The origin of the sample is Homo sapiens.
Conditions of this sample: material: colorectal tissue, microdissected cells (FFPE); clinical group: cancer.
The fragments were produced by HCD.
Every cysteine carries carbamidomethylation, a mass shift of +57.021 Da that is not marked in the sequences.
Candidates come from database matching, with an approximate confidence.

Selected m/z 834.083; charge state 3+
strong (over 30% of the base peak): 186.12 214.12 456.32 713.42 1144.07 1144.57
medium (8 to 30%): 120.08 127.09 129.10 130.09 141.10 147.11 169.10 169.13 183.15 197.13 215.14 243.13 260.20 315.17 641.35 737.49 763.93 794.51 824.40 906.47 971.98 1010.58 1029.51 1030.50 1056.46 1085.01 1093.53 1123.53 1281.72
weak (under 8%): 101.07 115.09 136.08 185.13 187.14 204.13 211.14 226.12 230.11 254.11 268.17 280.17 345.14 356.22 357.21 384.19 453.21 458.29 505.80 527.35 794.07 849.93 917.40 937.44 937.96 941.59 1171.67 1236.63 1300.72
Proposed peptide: NVTQDMLCTHEETFGPLAPVIK
Confidence: 99%
Formula: C109H174N28O35S2
Monoisotopic mass: 2499.2138 Da
Explained intensity: 67%
Bond coverage: 15 of 21
Protein match: Succinate-semialdehyde dehydrogenase, mitochondrial (ALDH5A1, P51649)
Location: 427-448
Organism: Homo sapiens
Fragment annotation: 101.07 = immonium Q, 120.08 = immonium F, 129.10 = y_1-H2O, 130.09 = y_1-NH3, 141.10 = internal-AP-CO, 147.11 = y_1, 169.10 = internal-AP, 169.13 = internal-PV-CO, 183.15 = internal-PL-CO, 185.13 = internal-LA, 186.12 = a_2, 197.13 = internal-PV, 211.14 = internal-PL, 214.12 = b_2, 230.11 = internal-TQ, 260.20 = y_2, 268.17 = internal-GPL, 315.17 = b_3, 345.14 = internal-TQD, 456.32 = y_4, 527.35 = y_5, 737.49 = y_7, 794.51 = y_8, 849.93 = y_15++, 906.47 = y_16++, 941.59 = y_9, 971.98 = y_17++, 1029.51 = y_18++, 1085.01 = y_19-NH3++, 1093.53 = y_19++, 1144.07 = y_20++, 1144.57 = y_20++ 13C, 1171.67 = y_11, 1300.72 = y_12